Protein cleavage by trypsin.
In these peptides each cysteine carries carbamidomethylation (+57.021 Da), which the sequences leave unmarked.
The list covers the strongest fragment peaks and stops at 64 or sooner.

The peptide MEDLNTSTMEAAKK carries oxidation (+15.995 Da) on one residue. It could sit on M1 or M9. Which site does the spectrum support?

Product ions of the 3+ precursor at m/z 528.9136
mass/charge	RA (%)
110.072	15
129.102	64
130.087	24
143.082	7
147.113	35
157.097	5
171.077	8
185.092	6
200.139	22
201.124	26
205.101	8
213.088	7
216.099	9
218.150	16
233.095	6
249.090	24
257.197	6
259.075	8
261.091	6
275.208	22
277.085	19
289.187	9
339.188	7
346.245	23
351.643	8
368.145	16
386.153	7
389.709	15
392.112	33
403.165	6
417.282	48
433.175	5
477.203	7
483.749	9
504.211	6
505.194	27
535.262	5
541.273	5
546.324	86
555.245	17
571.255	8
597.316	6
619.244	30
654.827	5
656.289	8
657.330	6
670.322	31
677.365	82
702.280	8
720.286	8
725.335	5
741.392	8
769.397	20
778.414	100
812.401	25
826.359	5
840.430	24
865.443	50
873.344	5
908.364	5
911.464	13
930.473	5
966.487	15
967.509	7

The site that agrees with y6 at 677.365, y7 at 778.414 and y8 at 865.443 is M1 and not M9. Modification site M1, peptide M(ox)EDLNTSTMEAAKK.

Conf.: confident, 99%
Ion assignments: {"778.414": "y7", "546.324": "y5", "677.365": "y6", "129.102": "y1-H2O", "865.443": "y8", "417.282": "y4", "147.113": "y1", "392.112": "b3", "619.244": "b5", "505.194": "b4", "249.090": "a2", "130.087": "y1-NH3", "346.245": "y3", "275.208": "y2", "200.139": "int(AK)", "277.085": "b2", "555.245": "b5-CH4SO", "966.487": "y9", "389.709": "y7++", "483.749": "y9++", "216.099": "int(NT)", "656.289": "b6-CH4SO", "720.286": "b6", "702.280": "b6-H2O", "259.075": "b2-H2O", "205.101": "int(TM-CO)", "477.203": "a4", "213.088": "b2-CH4SO", "143.082": "int(AA)", "339.188": "y6++", "597.316": "y11++", "403.165": "int(MEAA)", "257.197": "y2-H2O", "261.091": "int(ME)", "233.095": "int(TM)", "654.827": "y12++", "433.175": "int(TMEA)", "908.364": "b8"}